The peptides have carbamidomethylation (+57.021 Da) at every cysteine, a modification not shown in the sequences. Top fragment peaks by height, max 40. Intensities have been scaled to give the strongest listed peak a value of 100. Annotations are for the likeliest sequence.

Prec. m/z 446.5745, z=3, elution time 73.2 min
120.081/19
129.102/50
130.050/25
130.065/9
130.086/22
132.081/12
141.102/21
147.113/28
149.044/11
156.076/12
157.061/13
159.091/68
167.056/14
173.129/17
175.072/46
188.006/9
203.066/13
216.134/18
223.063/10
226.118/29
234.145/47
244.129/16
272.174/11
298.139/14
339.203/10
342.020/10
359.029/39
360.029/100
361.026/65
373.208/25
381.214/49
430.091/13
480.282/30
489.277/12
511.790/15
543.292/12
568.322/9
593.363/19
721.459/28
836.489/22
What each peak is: 147.113 -> y1 +K, 234.145 -> y2 +S, 381.214 -> y3 +F, 480.282 -> y4 +V, 593.363 -> y5 +L, 721.459 -> y6 +K, 836.489 -> y7 +D, 511.790 -> y8^2 +W, 568.322 -> y9^2 +L, 203.066 -> b2 +DS, 129.102 -> y1-H2O, 130.086 -> y1-NH3, 216.134 -> y2-H2O, 298.139 -> b3-H2O, 175.072 -> a2, 244.129 -> internal-DK, 543.292 -> internal-LWDK, 120.081 -> immonium F, 159.091 -> immonium W
Call: DSLWDKLVFSK, 99%
PTMs: none
Share of listed intensity explained: 53%
Bonds covered: 9 of 10
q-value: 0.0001
Taxon: Mus musculus
Precursor neutral mass: 1336.702 Da

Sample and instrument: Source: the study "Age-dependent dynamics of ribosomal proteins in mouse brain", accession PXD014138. The biological material was derived from Mus musculus. Sample conditions: strain: CD-1 IGS. Protein cleavage by trypsin. The instrument used was Orbitrap Fusion.